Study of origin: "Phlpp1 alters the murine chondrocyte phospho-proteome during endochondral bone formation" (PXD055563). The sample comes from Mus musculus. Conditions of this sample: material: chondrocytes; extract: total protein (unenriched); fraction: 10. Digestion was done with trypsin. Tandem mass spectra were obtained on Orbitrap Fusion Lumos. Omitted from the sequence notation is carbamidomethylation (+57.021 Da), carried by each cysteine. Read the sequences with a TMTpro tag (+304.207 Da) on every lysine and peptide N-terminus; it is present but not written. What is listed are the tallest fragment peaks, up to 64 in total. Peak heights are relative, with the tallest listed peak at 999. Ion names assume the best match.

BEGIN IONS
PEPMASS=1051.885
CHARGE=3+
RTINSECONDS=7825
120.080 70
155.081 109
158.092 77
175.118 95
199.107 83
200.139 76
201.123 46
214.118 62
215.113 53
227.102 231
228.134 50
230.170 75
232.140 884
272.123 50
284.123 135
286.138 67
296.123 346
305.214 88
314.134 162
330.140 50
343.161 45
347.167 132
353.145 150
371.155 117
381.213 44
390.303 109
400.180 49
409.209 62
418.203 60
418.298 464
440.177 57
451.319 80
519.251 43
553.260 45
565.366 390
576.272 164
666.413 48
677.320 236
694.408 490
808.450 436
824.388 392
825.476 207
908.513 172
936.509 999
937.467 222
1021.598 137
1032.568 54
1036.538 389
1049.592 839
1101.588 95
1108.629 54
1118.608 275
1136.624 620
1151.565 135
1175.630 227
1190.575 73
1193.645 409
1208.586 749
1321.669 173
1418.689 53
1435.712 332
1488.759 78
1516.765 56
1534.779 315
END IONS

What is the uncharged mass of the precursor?
A neutral mass of 3152.633 Da follows from (m/z − 1.00728) × 3.

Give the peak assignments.
175.118 -> y1 +R, 232.140 -> y2 +G, 347.167 -> y3 +D, 418.203 -> y4 +A, 519.251 -> y5 +T, 576.272 -> y6 +G, 677.320 -> y7 +T, 824.388 -> y8 +F, 937.467 -> y9 +L, 1036.538 -> y10 +V, 1151.565 -> y11 +D, 1208.586 -> y12 +G, 1321.669 -> y13 +I, 1435.712 -> y14 +N, 1534.779 -> y15 +V, 418.298 -> b1 +L, 565.366 -> b2 +F, 694.408 -> b3 +E, 808.450 -> b4 +N, 936.509 -> b5 +Q, 1049.592 -> b6 +L, 1136.624 -> b7 +S, 1193.645 -> b8 +G, 158.092 -> y1-NH3, 215.113 -> y2-NH3, 330.140 -> y3-NH3, 1190.575 -> y12-H2O, 1418.689 -> y14-NH3, 1516.765 -> y15-H2O, 1032.568 -> b6-NH3, 1118.608 -> b7-H2O, 1175.630 -> b8-H2O, 1488.759 -> b11-H2O, 390.303 -> a1, 666.413 -> a3, 908.513 -> a5, 1021.598 -> a6, 1108.629 -> a7, 155.081 -> internal-GP, 199.107 -> internal-PE-CO, 200.139 -> internal-NI-CO, 201.123 -> internal-LS, 214.118 -> internal-VN, 227.102 -> internal-PE, 228.134 -> internal-NI, 272.123 -> internal-GDV, 284.123 -> internal-GPE, 286.138 -> internal-IGD, 296.123 -> internal-PES-H2O, 314.134 -> internal-PES, 371.155 -> internal-SGPE, 400.180 -> internal-NIGD, 120.080 -> imm(F), 305.214 -> tag ion

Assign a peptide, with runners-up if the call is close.
#1 LFENQLSGPESIVNIGDVLFTGTADGR (99%)

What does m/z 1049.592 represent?
m/z 1049.592 is b6: the first 6 residues (LFENQL), charge 1+.

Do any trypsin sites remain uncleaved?
No site was missed.

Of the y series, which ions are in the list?
y1, y2, y3, y4, y5, y6, y7, y8, y9, y10, y11, y12, y13, y14 and y15.

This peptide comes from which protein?
Adipocyte plasma membrane-associated protein (Apmap, Q9D7N9), residues 93 to 119.